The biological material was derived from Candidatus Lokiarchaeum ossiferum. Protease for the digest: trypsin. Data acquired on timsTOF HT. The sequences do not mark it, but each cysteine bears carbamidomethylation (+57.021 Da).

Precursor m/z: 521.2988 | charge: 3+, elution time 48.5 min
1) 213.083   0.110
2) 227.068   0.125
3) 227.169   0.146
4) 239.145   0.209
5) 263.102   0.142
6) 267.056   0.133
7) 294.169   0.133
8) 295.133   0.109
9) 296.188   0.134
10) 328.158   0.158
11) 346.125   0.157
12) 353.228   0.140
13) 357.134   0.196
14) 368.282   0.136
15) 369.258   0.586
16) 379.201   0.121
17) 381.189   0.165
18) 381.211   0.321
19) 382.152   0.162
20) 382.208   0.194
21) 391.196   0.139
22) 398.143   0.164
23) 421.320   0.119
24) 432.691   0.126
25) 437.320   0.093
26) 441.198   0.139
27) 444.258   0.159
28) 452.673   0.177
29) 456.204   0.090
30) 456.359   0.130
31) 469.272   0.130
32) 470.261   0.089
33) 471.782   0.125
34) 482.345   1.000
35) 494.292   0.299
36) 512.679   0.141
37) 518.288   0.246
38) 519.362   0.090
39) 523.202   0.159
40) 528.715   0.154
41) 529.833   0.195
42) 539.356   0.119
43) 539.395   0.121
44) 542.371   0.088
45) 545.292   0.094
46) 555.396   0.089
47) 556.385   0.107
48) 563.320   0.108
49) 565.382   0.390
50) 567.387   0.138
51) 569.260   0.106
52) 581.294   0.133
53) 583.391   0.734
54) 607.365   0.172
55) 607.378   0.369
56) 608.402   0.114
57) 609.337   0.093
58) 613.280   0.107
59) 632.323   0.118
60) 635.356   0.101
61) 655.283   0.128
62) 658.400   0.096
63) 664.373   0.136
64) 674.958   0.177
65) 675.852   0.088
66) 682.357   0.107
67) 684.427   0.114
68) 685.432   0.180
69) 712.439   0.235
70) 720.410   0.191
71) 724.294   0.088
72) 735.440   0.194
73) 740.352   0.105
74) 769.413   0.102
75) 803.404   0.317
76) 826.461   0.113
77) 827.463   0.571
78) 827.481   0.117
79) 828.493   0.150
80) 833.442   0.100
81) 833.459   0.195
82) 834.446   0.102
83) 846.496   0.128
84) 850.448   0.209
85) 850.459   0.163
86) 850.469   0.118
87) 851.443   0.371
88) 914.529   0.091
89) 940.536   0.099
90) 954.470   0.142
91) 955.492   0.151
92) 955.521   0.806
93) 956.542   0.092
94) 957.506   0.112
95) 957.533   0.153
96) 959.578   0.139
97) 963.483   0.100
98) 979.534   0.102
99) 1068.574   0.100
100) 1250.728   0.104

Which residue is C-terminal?
Lysine (K).

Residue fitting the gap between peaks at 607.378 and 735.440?
gap=128.062; residue=glutamine (Q); residue mass=128.059

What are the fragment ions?
381.211: y3
494.292: y4
607.378: y5
735.440: y6
850.469: y7
469.272: y12^3+
369.258: b3
482.345: b4
583.391: b5
712.439: b6
827.463: b7
955.521: b8
833.442: y7-17
565.382: b5-18
1250.728: b11-18
555.396: a5
346.125: int. TED
470.261: int. DQIL
834.446: y7-17 isotope

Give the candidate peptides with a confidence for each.
RVLLTEDQILSFK, 99%